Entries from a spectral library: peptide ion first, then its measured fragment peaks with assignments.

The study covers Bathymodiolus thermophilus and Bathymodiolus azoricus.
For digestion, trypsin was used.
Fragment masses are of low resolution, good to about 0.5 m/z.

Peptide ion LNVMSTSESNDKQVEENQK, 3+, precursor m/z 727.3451
927.71;100 "y16^2" | 977.20;86 "y17^2" | 862.21;76 "y15^2" | 818.66;18 "y14^2" | 715.83;18 "y12-NH3^2 or y12-H2O^2" |
767.82;11 "y13^2" | 928.55;10 | 1034.37;9 "y18^2" | 978.06;7 | 710.21;6 |
835.61;6 | 968.69;6 | 647.32;6 "y5" | 327.19;5 "b3" | 768.51;5 |
918.66;5 | 228.16;4 "b2" | 365.33;4 | 863.11;4 | 746.38;4 "y6" |
718.14;4 "b13^2" | 659.99;3 "y11^2" | 853.25;3 | 709.26;3 | 616.41;2 "y10^2" |
959.43;2 | 458.11;2 "b4" | 909.69;2 | 651.90;2 | 646.20;2 |
968.01;2 | 441.21;2 | 1025.39;2 | 758.82;2 | 697.72;2 |
518.56;2 | 823.57;1 | 660.62;1 | 919.60;1 | 832.02;1 |
1039.33;1 | 1017.87;1 | 430.33;1 | 717.29;1 | 389.26;1 |
628.10;1 | 382.23;1 | 645.50;1
Chance of being right: 98%

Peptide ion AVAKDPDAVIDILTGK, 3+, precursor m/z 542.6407
533.24;100 | 522.69;78 "y10^2" | 531.56;73 "y5" | 524.86;67 | 759.54;51 "y7" |
661.51;50 "b13^2" | 646.35;50 "y6" | 530.42;47 | 768.27;38 "b8" | 490.91;37 "b10^2" |
527.18;35 | 523.74;32 | 527.89;31 | 510.55;31 | 536.16;27 |
434.17;26 "b9^2" | 728.64;26 "y14^2" | 496.88;25 | 529.19;24 | 739.79;23 |
520.77;22 | 604.56;22 | 526.06;21 | 867.42;21 "b9" | 600.37;20 |
490.15;20 | 498.14;20 | 716.65;20 | 534.13;18 | 514.68;18 |
380.44;17 | 482.02;17 | 506.35;17 | 515.50;17 | 305.23;16 "y3" |
501.86;16 | 519.80;16 | 622.77;16 | 446.71;15 | 516.39;15 |
721.32;15 | 535.02;15 | 706.57;14 | 425.40;14 | 429.09;14 |
521.49;13 | 468.46;13 | 513.60;13 | 712.07;13 "b14^2" | 500.88;12 |
384.74;12 "b8^2" | 695.11;12 | 478.64;12 | 651.92;11 | 507.40;11 |
740.63;11 | 486.54;11 | 660.88;11 | 704.36;11 | 418.31;11 "y4" |
647.40;11 "y6+i" | 700.50;11 | 495.25;11 | 598.65;10
Chance of being right: 99%

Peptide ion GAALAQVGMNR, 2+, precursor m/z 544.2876
477.32;100 "y4" | 535.64;65 "precursor-H2O^2" | 775.39;56 "y7" | 611.38;50 "b7" | 704.41;50 "y6" |
534.68;47 | 576.35;41 "y5" | 668.41;37 "b8" | 597.28;29 | 420.28;23 "y3" |
750.45;23 | 526.16;23 | 512.37;22 "b6" | 526.96;20 | 537.80;20 |
384.24;19 "b5" | 490.27;18 | 480.34;16 "y9^2" | 272.28;14 | 386.32;13 |
669.56;13 "b8+i" | 289.31;11 "y2" | 751.21;11 | 814.28;11 | 610.75;10 |
313.17;10 "b4" | 356.25;10 "a5" | 521.96;10 | 799.39;9 "b9" | 523.12;9 |
888.58;9 "y8" | 444.99;9 "y8^2" | 532.31;8 | 776.41;8 "y7+i" | 425.24;8 |
285.23;8 "a4" | 700.43;8 | 593.64;8 | 680.80;7 | 419.40;7 |
516.19;7 | 717.43;7 | 797.35;7 | 594.46;7 | 495.31;7 "b6-NH3" |
472.22;6 | 701.46;6 | 651.30;6 | 676.84;6 | 780.84;6 |
491.26;6 | 758.45;6 "y7-NH3" | 531.68;6 | 513.57;5 "b6+i" | 482.69;5 |
511.40;5 | 583.30;5 | 913.38;5 "b10" | 718.45;5 | 528.81;5 |
527.71;5 | 781.67;5 | 816.29;5 | 628.61;4
Chance of being right: 99%

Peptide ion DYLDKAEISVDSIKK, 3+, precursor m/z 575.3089
723.69;100 "y13^2" | 537.18;53 "y14^3" | 667.23;31 "y12^2" | 565.59;25 | 251.22;24 "a2" |
590.47;21 "y5" | 566.50;20 | 557.31;18 | 776.50;17 "y7" | 563.45;16 |
562.49;16 | 835.30;15 "b7" | 708.85;15 | 609.47;12 "y11^2" | 445.45;12 "y8^2" |
554.48;11 | 689.42;10 "y6" | 714.47;10 "y13-H2O^2" | 388.74;10 "y7^2" | 556.34;9 |
279.07;9 "b2" | 552.95;8 | 495.79;8 | 948.44;8 "b8" | 475.41;8 "y4" |
777.69;7 "y7+i" | 559.31;7 | 482.49;7 | 548.13;7 | 532.28;7 |
555.32;7 | 546.15;5 | 558.28;5 | 560.12;5 | 545.29;5 "y10^2" |
564.34;5 | 591.41;4 "y5+i" | 530.48;4 | 668.56;4 | 428.26;4 |
789.70;4 | 531.43;4 | 472.34;4 | 568.52;4 | 836.35;4 "b7+i" |
610.18;4 | 712.37;4 | 538.20;3 | 715.21;3 | 747.47;3 |
589.81;3 | 473.41;3 | 657.83;3 | 1018.45;3 | 904.50;3 |
462.32;3 | 561.12;3 | 460.10;3 | 889.64;3 "y8" | 658.58;3 |
698.66;3 | 690.54;3 "y6+i" | 743.30;3 | 774.29;3
Chance of being right: 99%

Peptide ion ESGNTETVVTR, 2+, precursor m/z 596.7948
578.87;100 | 579.52;35 | 375.32;25 "y3" | 575.51;20 "y5" | 588.04;19 "precursor-H2O^2" |
782.24;16 | 276.23;15 "y2" | 704.46;14 "y6" | 570.08;12 | 582.22;10 |
899.46;9 "b9-H2O" | 471.27;8 "b5-H2O" | 730.48;8 | 587.24;7 | 729.55;7 |
805.52;7 "y7" | 474.60;6 | 701.32;5 "b7-H2O" | 574.83;5 | 800.13;5 |
728.54;4 | 453.27;4 | 480.01;4 | 1000.39;3 | 976.57;3 "y9" |
683.32;3 | 370.04;3 | 531.96;3 | 900.49;3 | 818.44;3 "b8" |
583.30;2 | 801.29;2 | 783.32;2 | 881.38;2 | 564.99;2 |
898.81;2 | 569.17;2 | 576.37;2 "y5+i" | 489.01;2 | 765.09;2 |
705.38;2 "y6+i" | 552.33;2 | 684.47;1 | 731.50;1 | 917.17;1 |
600.23;1 | 473.99;1 | 618.34;1 | 585.24;1 | 472.40;1 "b5-H2O+i" |
554.50;1 | 376.52;1 | 557.10;1 | 560.19;1 | 175.16;1 |
558.19;1 | 333.29;1 | 567.50;1 | 580.44;1 | 702.35;1 |
468.32;1 | 764.09;1
Chance of being right: 99%